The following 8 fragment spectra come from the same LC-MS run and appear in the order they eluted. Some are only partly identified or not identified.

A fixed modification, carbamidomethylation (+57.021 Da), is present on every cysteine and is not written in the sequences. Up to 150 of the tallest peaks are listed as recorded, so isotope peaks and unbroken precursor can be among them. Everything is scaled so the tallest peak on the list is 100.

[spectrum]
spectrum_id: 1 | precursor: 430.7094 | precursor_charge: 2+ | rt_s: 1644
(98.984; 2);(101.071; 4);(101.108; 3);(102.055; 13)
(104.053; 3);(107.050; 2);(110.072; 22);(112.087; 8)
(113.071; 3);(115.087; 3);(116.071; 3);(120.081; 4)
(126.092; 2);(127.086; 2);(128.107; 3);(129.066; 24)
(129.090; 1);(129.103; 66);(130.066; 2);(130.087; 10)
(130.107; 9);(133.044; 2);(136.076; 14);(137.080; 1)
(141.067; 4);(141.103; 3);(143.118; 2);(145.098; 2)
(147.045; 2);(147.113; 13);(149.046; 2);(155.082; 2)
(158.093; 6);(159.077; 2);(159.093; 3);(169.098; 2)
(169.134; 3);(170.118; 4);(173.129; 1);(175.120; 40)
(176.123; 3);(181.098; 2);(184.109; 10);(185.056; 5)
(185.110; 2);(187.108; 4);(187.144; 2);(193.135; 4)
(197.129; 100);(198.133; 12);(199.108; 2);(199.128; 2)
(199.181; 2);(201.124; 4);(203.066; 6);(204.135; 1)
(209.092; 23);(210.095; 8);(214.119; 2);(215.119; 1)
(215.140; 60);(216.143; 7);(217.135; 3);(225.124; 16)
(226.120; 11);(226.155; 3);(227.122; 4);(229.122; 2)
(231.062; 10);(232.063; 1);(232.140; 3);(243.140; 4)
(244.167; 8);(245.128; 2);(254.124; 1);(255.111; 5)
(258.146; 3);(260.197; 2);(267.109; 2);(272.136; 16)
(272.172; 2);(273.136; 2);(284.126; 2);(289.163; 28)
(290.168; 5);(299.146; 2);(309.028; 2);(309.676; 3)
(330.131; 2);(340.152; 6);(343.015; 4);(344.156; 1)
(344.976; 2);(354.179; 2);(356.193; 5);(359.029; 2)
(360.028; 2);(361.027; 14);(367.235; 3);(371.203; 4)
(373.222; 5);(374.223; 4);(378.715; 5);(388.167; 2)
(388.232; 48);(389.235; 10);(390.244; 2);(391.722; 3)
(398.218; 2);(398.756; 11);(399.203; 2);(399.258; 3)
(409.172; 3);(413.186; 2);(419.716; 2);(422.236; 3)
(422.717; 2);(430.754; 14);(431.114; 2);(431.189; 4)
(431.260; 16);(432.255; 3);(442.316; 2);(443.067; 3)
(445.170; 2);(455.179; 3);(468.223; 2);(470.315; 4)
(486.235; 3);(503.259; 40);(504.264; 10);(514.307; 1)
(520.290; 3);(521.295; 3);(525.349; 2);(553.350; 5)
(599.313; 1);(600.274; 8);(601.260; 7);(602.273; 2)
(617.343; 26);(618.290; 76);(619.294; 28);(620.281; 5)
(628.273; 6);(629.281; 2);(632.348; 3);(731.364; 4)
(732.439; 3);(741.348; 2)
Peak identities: [(175.120, "y1"), (289.163, "y2"), (388.232, "y3"), (503.259, "y4"), (618.290, "y5"), (731.364, "y6"), (158.093, "y1-NH3"), (272.136, "y2-NH3"), (371.203, "y3-NH3"), (486.235, "y4-NH3"), (600.274, "y5-H2O"), (601.260, "y5-NH3"), (225.124, "b2-H2O"), (340.152, "b3-H2O"), (455.179, "b4-H2O"), (102.055, "a1"), (215.140, "a2"), (330.131, "int(DDV)"), (112.087, "Imm-R-NH3"), (176.123, "y1 isotope"), (216.143, "a2 isotope"), (290.168, "y2 isotope"), (389.235, "y3 isotope"), (504.264, "y4 isotope"), (619.294, "y5 isotope")]
Sequence: EIDDVNR
Confidence: almost certain, 98%
Modifications: none

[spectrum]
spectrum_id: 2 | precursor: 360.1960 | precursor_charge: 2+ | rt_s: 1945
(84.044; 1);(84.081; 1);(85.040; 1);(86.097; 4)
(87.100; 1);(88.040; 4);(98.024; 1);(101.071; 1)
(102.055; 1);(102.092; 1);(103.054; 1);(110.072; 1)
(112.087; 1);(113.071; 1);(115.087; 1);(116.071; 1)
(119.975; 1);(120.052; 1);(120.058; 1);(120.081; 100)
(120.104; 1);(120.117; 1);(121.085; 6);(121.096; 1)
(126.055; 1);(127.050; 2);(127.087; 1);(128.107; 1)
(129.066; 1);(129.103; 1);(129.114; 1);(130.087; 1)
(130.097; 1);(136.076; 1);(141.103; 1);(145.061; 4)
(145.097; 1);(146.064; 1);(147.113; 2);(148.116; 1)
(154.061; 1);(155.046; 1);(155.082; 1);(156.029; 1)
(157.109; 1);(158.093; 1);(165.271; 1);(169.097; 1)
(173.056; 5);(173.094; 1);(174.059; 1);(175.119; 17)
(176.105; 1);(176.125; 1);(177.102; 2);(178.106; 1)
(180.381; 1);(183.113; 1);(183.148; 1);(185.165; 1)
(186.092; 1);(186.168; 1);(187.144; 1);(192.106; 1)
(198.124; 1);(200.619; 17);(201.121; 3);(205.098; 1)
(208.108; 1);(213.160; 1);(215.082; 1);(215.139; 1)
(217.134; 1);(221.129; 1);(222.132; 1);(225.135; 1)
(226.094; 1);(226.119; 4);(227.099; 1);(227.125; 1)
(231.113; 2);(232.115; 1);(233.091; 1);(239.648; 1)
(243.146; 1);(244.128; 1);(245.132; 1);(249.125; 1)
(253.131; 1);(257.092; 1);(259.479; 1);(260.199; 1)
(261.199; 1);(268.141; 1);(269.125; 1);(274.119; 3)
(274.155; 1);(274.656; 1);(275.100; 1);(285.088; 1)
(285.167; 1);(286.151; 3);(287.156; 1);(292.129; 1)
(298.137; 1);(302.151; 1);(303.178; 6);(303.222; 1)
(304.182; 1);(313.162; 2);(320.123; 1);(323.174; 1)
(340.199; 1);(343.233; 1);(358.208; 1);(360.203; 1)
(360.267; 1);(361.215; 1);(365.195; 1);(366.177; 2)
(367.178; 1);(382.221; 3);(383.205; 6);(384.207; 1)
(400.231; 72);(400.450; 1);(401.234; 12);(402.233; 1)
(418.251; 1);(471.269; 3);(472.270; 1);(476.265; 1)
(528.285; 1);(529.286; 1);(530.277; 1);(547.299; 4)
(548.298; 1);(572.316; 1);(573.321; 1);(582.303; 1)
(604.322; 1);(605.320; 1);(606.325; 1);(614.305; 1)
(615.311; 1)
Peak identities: [(175.119, "y1"), (303.178, "y3"), (400.231, "y4"), (200.619, "y4++"), (471.269, "y5"), (572.316, "y6"), (249.125, "b2"), (157.109, "y1-H2O"), (158.093, "y1-NH3"), (285.167, "y3-H2O"), (286.151, "y3-NH3"), (382.221, "y4-H2O"), (383.205, "y4-NH3"), (192.106, "y4-NH3++"), (231.113, "b2-H2O"), (302.151, "b3-H2O"), (221.129, "a2"), (101.071, "int(AG-CO)"), (129.066, "int(AG)"), (141.103, "int(AP-CO)"), (145.097, "int(TA-CO)"), (155.082, "int(TA-H2O)"), (169.097, "int(AP)"), (173.094, "int(TA)"), (226.119, "int(PAG)"), (112.087, "Imm-R-NH3"), (120.081, "Imm-F"), (129.114, "Imm-R"), (121.085, "Imm-F isotope"), (201.121, "y4++ isotope"), (222.132, "a2 isotope"), (227.125, "int(PAG) isotope"), (232.115, "b2-H2O isotope"), (287.156, "y3-NH3 isotope"), (304.182, "y3 isotope"), (384.207, "y4-NH3 isotope"), (401.234, "y4 isotope"), (402.233, "y4 2nd isotope"), (472.270, "y5 isotope"), (573.321, "y6 isotope")]
Sequence: FTAPAGR
Confidence: highly likely, 90%
Modifications: none

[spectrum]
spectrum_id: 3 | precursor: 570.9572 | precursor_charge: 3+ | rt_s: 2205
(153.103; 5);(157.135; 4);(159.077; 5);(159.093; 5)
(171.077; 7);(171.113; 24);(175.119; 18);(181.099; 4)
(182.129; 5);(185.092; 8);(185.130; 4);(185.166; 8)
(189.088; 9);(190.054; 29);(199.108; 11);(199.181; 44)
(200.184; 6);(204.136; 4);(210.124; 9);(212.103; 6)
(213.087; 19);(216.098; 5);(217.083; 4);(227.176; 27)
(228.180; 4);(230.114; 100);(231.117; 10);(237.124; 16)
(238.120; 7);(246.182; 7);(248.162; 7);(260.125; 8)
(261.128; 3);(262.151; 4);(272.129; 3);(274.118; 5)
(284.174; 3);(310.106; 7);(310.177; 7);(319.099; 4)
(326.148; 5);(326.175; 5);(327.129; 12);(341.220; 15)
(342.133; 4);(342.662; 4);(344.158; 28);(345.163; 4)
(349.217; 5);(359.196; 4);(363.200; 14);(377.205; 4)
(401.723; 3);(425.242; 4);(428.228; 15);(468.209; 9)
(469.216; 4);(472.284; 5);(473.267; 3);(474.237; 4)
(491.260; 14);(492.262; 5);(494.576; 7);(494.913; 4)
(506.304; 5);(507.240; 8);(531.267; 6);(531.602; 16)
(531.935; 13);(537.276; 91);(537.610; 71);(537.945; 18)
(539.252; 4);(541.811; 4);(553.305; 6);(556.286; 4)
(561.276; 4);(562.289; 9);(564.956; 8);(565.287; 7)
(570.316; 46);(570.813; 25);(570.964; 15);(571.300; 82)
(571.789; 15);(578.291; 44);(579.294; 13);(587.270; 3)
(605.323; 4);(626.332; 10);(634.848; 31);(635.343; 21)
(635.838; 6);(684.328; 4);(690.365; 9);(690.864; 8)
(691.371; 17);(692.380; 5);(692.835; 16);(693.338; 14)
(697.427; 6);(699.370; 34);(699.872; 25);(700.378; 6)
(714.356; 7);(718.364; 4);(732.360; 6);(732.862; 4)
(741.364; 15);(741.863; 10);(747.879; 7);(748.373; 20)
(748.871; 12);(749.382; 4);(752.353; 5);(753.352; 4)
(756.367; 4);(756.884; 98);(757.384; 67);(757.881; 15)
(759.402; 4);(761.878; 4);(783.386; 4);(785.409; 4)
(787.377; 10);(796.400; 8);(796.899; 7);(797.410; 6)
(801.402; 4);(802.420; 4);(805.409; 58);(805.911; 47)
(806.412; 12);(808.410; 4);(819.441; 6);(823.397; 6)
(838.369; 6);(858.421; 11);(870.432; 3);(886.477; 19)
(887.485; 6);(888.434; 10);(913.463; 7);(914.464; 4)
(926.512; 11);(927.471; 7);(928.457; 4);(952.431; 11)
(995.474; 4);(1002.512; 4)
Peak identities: [(926.512, "y8"), (541.811, "y9++"), (634.848, "y10++"), (699.370, "y11++"), (756.884, "y12++"), (805.409, "y13++"), (537.276, "y13+++"), (199.108, "b2"), (359.196, "y3-NH3"), (626.332, "y10-NH3++"), (690.365, "y11-H2O++"), (747.879, "y12-H2O++"), (748.373, "y12-NH3++"), (796.400, "y13-H2O++"), (181.099, "b2-H2O"), (171.113, "a2"), (564.956, "precursor-H2O+++"), (342.133, "int(PDE)"), (159.093, "Imm-W"), (537.610, "y13+++ isotope"), (537.945, "y13+++ 2nd isotope"), (565.287, "precursor-H2O+++ isotope"), (690.864, "y11-H2O++ isotope"), (699.872, "y11++ isotope"), (700.378, "y11++ 2nd isotope"), (748.871, "y12-NH3++ isotope"), (757.384, "y12++ isotope"), (757.881, "y12++ 2nd isotope"), (796.899, "y13-H2O++ isotope"), (805.911, "y13++ isotope"), (806.412, "y13++ 2nd isotope")]
Sequence: TPDEWRPAERPTQK
Confidence: more likely than not, 70%

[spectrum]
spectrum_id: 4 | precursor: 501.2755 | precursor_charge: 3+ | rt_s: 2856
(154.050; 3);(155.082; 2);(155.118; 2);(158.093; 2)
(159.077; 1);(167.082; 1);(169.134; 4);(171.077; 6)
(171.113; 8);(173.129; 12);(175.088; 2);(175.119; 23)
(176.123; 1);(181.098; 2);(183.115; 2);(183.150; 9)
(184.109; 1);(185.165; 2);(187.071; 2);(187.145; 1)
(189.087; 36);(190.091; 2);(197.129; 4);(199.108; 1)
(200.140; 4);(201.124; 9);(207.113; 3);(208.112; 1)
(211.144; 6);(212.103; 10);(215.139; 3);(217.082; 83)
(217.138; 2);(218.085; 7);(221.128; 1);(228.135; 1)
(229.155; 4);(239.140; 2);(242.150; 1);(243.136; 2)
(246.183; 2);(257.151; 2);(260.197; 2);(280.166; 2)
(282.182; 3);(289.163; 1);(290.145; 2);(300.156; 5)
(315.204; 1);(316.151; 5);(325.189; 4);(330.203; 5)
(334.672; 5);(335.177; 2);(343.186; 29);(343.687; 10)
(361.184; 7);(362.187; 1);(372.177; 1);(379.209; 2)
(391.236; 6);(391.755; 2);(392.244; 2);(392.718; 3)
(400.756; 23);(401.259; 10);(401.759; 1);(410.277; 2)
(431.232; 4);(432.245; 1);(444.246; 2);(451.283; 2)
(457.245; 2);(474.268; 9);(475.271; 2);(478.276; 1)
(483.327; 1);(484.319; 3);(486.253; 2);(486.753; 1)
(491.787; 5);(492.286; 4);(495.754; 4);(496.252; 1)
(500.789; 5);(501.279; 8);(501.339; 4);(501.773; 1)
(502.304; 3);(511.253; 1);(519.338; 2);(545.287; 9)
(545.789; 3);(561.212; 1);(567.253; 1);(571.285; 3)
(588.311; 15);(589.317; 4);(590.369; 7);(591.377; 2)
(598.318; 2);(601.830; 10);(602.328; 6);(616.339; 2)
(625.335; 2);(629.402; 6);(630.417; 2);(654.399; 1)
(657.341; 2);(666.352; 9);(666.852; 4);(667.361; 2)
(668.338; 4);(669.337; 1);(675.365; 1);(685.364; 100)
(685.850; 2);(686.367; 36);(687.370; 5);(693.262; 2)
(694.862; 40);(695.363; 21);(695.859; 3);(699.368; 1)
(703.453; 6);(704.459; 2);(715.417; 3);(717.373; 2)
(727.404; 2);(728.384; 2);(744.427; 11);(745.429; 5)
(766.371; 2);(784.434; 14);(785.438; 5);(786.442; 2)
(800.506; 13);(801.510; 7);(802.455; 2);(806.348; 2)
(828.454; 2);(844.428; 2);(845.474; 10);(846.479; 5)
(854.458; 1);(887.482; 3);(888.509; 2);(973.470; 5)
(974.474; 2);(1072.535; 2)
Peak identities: [(175.119, "y1"), (330.203, "y5++"), (431.232, "y7++"), (495.754, "y8++"), (545.287, "y9++"), (601.830, "y10++"), (666.352, "y11++"), (694.862, "y12++"), (171.113, "b2"), (300.156, "b3"), (728.384, "b7"), (158.093, "y1-NH3"), (844.428, "y7-NH3"), (973.470, "y8-NH3"), (1072.535, "y9-NH3"), (657.341, "y11-H2O++"), (685.850, "y12-H2O++"), (176.123, "y1 isotope"), (496.252, "y8++ isotope"), (545.789, "y9++ isotope"), (602.328, "y10++ isotope"), (666.852, "y11++ isotope"), (695.363, "y12++ isotope"), (695.859, "y12++ 2nd isotope"), (974.474, "y8-NH3 isotope")]
Sequence: IGELVESDRVQTR
Confidence: highly likely, 90%
Modifications: none

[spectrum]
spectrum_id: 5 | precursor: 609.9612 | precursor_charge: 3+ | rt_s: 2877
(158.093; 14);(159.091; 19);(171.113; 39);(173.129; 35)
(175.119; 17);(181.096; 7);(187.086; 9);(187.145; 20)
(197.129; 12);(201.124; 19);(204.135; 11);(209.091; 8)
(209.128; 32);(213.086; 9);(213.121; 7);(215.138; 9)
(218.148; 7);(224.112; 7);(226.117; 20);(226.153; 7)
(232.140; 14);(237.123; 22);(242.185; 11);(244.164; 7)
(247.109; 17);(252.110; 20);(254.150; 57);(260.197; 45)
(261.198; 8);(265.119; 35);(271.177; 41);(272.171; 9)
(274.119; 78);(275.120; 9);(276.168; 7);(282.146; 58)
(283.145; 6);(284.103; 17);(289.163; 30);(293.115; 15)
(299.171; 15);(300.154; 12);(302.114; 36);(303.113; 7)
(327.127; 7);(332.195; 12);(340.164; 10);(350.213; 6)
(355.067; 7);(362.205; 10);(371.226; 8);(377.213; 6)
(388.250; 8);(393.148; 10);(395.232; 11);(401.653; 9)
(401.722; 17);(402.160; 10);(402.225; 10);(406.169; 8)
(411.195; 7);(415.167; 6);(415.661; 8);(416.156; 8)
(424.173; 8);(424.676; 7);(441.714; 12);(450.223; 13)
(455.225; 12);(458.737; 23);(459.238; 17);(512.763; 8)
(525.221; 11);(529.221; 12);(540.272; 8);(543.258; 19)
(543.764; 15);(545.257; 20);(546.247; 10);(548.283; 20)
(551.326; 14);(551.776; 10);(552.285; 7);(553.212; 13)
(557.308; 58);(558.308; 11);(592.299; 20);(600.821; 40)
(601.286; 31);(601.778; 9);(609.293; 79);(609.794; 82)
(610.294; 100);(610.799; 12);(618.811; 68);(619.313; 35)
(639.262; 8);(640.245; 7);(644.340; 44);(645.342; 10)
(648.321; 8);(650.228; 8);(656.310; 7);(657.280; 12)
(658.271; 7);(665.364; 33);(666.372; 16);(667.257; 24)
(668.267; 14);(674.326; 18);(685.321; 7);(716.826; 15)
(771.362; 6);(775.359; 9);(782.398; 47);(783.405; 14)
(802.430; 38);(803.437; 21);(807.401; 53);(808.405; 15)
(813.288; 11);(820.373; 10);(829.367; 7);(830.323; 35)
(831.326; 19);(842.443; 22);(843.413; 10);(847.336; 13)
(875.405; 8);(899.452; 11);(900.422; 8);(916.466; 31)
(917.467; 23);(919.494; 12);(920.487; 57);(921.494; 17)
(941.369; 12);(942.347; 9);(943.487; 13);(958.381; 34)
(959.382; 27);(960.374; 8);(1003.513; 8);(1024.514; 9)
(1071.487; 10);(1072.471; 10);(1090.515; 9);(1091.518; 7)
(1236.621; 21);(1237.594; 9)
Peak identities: [(204.135, "y2"), (362.205, "y4"), (548.283, "y5"), (782.398, "y7"), (512.763, "y9++"), (1236.621, "y11"), (618.811, "y11++"), (171.113, "b2"), (300.154, "b3"), (674.326, "y12-H2O++"), (820.373, "y14-H2O++"), (282.146, "b3-H2O"), (159.091, "Imm-W"), (619.313, "y11++ isotope"), (783.405, "y7 isotope")]
Sequence: GIEYEPDNKPHWGTGK
Confidence: highly likely, 95%
Modifications: none

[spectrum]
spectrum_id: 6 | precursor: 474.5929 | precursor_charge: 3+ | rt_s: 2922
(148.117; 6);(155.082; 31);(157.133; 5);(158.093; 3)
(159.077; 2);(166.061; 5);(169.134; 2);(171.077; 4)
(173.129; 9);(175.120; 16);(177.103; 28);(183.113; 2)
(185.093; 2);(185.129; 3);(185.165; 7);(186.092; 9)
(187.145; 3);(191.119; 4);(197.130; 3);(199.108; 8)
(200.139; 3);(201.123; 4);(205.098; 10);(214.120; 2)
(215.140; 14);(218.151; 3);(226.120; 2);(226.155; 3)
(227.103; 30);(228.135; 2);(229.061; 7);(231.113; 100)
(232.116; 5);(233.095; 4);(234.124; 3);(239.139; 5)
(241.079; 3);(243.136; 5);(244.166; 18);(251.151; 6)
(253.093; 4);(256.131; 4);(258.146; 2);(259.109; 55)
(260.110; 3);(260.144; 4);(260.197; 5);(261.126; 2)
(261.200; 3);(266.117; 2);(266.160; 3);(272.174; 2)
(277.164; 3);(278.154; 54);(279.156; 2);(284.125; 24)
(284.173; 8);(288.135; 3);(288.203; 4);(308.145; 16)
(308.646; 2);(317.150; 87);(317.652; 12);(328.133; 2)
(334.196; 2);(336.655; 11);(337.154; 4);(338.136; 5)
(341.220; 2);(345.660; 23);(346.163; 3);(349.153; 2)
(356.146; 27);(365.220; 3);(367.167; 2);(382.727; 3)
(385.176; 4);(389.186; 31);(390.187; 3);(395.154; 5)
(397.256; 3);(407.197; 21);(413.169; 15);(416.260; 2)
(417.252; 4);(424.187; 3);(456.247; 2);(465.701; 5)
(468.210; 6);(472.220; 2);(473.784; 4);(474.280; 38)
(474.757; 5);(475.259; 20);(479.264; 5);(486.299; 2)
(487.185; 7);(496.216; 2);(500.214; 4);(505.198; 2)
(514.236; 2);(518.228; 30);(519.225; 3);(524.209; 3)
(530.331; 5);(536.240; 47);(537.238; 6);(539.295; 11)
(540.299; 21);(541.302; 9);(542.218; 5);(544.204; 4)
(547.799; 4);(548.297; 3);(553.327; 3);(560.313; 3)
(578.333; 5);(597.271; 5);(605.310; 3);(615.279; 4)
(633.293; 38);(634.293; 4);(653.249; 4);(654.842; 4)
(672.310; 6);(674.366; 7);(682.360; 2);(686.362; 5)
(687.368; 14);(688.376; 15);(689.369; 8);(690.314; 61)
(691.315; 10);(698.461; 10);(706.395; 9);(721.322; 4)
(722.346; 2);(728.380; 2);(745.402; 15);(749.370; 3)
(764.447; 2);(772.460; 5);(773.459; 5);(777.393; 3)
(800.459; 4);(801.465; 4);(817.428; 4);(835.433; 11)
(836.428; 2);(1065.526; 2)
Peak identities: [(244.166, "y2"), (486.299, "y4"), (479.264, "y8++"), (547.799, "y9++"), (605.310, "y10++"), (654.842, "y11++"), (1065.526, "b9"), (226.155, "y2-H2O"), (185.165, "a2"), (548.297, "y9++ isotope")]
Sequence: IVDHDDKIELPK
Confidence: about even, 50%

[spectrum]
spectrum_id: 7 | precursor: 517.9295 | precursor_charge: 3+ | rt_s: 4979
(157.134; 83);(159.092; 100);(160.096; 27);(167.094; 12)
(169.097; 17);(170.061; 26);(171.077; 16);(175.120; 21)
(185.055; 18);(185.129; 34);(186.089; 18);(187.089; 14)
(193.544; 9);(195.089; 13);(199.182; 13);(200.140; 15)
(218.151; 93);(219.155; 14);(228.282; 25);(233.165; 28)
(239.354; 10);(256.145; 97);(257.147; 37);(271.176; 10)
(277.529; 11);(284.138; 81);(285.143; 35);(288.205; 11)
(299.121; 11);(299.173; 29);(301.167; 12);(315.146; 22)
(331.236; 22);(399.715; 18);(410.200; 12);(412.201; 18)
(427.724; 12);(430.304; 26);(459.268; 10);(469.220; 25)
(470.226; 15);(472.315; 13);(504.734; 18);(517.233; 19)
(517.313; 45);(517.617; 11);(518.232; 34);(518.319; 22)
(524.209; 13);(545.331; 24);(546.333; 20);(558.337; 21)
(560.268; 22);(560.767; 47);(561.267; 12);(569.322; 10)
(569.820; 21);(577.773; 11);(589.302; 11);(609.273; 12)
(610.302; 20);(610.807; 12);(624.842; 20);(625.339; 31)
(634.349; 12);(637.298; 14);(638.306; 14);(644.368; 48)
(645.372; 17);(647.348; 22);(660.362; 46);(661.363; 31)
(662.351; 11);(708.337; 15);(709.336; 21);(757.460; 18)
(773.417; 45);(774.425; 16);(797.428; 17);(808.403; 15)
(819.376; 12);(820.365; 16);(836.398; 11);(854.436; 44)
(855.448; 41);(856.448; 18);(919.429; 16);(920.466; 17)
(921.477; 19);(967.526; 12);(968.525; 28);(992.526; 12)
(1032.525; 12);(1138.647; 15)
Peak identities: none
Sequence: no confident match

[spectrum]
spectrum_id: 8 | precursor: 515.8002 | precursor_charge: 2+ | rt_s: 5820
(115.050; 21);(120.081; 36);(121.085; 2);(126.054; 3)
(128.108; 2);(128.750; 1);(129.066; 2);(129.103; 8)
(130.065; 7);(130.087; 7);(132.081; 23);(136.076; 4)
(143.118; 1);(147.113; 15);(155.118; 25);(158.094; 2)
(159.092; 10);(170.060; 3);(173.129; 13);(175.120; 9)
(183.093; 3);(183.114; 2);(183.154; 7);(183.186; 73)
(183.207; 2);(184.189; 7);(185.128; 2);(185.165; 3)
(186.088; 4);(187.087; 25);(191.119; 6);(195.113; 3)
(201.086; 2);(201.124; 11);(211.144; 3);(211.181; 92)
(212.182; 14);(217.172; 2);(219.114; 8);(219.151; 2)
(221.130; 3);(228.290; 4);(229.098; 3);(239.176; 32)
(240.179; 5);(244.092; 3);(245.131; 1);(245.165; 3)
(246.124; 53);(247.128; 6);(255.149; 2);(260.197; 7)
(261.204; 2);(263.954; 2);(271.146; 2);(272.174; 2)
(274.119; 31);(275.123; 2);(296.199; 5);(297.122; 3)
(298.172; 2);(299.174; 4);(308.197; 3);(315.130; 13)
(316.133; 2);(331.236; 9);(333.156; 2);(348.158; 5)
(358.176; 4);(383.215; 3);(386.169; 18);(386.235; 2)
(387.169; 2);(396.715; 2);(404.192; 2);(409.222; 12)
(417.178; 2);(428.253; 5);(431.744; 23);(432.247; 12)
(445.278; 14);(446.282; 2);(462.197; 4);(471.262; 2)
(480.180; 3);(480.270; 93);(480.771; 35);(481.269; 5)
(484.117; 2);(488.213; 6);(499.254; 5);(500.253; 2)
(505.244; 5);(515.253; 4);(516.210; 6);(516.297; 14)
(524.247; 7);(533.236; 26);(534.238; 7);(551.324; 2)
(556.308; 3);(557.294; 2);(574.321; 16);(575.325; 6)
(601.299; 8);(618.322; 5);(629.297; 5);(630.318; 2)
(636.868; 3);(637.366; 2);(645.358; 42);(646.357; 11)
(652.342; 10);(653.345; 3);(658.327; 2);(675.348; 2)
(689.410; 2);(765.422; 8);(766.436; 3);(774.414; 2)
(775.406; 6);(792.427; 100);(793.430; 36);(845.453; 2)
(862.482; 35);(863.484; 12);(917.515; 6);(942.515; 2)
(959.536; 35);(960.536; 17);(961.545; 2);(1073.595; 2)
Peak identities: [(147.113, "y1"), (260.197, "y2"), (574.321, "y5"), (645.358, "y6"), (386.235, "b3"), (129.103, "y1-H2O"), (130.087, "y1-NH3"), (556.308, "y5-H2O"), (557.294, "y5-NH3"), (575.325, "y5 isotope"), (646.357, "y6 isotope")]
Sequence: KKEAAENIK
Confidence: about even, 45%
Probably co-isolated: SWLSLPPLKDAYR (3+), giving y1 175.120, b2 274.119, y3 409.222, y4 524.247, y5 652.342, y6 765.422, y7 862.482, y8 959.536

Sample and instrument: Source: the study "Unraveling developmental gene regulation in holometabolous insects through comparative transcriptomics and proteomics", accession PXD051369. The sample material stems from Bombyx mori. Sample details: material: whole animal; time: pupa, day 3 post-pupation; stage: pupa. The proteins had been digested by trypsin. Tandem mass spectra were obtained on Orbitrap Exploris 480 by means of HCD fragmentation.